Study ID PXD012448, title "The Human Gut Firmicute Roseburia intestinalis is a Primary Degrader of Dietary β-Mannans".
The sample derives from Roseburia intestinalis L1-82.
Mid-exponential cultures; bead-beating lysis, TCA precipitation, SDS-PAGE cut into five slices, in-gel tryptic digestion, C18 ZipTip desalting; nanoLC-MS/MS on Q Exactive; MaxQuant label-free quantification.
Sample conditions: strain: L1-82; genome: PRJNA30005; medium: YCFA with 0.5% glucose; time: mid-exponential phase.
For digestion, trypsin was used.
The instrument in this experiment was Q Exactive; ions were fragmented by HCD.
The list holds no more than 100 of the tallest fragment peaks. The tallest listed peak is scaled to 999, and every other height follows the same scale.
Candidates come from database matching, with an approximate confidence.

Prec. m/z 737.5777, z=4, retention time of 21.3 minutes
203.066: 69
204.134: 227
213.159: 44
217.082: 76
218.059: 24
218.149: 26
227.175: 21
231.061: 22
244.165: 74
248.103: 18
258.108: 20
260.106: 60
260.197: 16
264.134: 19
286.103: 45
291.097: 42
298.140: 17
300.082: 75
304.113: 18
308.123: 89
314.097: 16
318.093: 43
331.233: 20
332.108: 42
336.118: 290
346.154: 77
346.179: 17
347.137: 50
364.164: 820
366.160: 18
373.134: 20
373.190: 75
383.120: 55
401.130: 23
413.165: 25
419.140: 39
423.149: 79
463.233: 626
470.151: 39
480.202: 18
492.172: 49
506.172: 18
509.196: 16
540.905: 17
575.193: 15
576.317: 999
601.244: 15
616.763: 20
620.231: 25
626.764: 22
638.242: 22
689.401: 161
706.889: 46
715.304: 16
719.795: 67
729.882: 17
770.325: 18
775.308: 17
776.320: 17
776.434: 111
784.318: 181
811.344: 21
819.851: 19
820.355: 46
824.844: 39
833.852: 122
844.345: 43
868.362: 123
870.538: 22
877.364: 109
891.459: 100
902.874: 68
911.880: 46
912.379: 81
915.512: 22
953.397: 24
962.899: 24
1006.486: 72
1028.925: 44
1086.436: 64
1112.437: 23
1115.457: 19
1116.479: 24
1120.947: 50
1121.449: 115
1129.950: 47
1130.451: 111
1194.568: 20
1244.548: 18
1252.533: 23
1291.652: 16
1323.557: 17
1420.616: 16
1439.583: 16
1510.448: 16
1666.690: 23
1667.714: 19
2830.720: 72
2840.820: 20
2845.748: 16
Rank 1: [Carbamidomethyl]-YDSSQGKYEHADEVSSTDDSIIVC[Carbamidomethyl]GK
Probability: 50%
Other contenders: YD[Carbamidomethyl]SSQGKYEHADEVSSTDDSIIVC[Carbamidomethyl]GK, 15%
The doubt is over which residue is modified.
Neutral mass: 2946.282 Da
Ions assigned (first sequence): 204.134 [y2], 364.164 [y3], 463.233 [y4], 576.317 [y5], 689.401 [y6], 776.434 [y7], 891.459 [y8], 1006.486 [y9], 1194.568 [y11], 336.118 [b2], 423.149 [b3], 638.242 [b5], 1115.457 [b9], 626.764 [b10^2], 1323.557 [b11], 719.795 [b12^2], 480.202 [b12^3], 784.318 [b13^2], 1666.690 [b14], 833.852 [b14^2], 877.364 [b15^2], 1028.925 [b18^2], 1086.436 [b19^2], 1129.950 [b20^2], 346.154 [y3-H2O], 347.137 [y3-NH3], 492.172 [b4-H2O], 620.231 [b5-H2O], 775.308 [b13-H2O^2], 824.844 [b14-H2O^2], 868.362 [b15-H2O^2], 911.880 [b16-H2O^2], 962.899 [b17-NH3^2], 1120.947 [b20-H2O^2], 308.123 [a2], 203.066 [int(DS)], 213.159 [int(IV)], 217.082 [int(TD)], 218.059 [int(C[Carbamidomethyl]G)], 227.175 [int(II)], 231.061 [int(DD)], 260.106 [int(VC[Carbamidomethyl])], 286.103 [int(STD-H2O)], 300.082 [int(DDS-H2O)], 304.113 [int(STD)], 314.097 [int(TDD-H2O)], 318.093 [int(DDS)], 332.108 [int(TDD)], 373.190 [int(IVC[Carbamidomethyl])], 419.140 [int(STDD)], 912.379 [b16-H2O^2+i], 1121.449 [b20-H2O^2+i], 1130.451 [b20^2+i]